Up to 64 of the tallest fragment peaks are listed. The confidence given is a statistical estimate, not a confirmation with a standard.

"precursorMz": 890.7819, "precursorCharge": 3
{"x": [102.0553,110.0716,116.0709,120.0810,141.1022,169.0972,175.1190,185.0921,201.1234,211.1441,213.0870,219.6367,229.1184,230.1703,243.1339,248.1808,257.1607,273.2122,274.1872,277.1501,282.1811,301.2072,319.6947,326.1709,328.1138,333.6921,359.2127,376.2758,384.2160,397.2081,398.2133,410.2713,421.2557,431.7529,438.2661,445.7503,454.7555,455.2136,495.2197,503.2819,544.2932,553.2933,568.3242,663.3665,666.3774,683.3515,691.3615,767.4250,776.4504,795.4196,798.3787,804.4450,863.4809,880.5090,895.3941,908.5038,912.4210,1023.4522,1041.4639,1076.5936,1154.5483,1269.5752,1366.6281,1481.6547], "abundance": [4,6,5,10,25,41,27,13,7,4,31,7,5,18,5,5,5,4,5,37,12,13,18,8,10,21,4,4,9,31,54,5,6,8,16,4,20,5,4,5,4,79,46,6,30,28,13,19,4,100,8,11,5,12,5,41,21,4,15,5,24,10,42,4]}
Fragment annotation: y_1 +R (175.1190), y_2 +V (274.1872), y_3 +F (421.2557), y_4 +F (568.3242), y_5 +D (683.3515), y_6 +D (798.3787), y_7 +N (912.4210), y_8 +E (1041.4639), y_9 +L (1154.5483), y_10 +D (1269.5752), y_11 +P (1366.6281), y_12 +D (1481.6547), b_1 +[+229.1629]-A (301.2072), b_2 +H (438.2661), b_2 2+ (219.6367), b_3 +D (553.2933), b_3 2+ (277.1501), b_4 +L (666.3774), b_4 2+ (333.6921), b_5 +E (795.4196), b_5 2+ (398.2133), b_6 +L (908.5038), b_6 2+ (454.7555), b_7 2+ +P (503.2819), b_8 +A (1076.5936), y_2-NH3 (257.1607), y_7-NH3 (895.3941), y_8-H2O (1023.4522), b_6-H2O 2+ (445.7503), a_1 (273.2122), a_2 (410.2713), a_5 (767.4250), a_6 (880.5090), internal-PA-CO (141.1022), internal-PA (169.0972), internal-DP-CO (185.0921), internal-DL-CO (201.1234), internal-LP (211.1441), internal-DP (213.0870), internal-DL (229.1184), internal-LE (243.1339), internal-LPA (282.1811), internal-LDP (326.1709), internal-DPD (328.1138), internal-PALD (397.2081), internal-PDLE (455.2136), internal-HDLE (495.2197), immonium E (102.0553), immonium H (110.0716), immonium F (120.0810), cleaved tag (230.1703)
Match: [+229.1629]-AHDLELPALDPDLENDDFFVR (99%)
Modifications: a TMT 6/10/11-plex tag on the N-terminus
Precursor mass error: +2.3 ppm
Matched intensity: 91%
Species: Mus musculus
Neutral mass: 2669.324 Da

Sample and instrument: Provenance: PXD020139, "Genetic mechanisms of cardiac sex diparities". The sample is from Mus musculus. Conditions of this sample: material: heart; mixed conditions: sexes and strains or genotypes in one TMT set; fraction: 3. Proteolytic enzyme: trypsin. Instrument and fragmentation method: Q Exactive HF, HCD.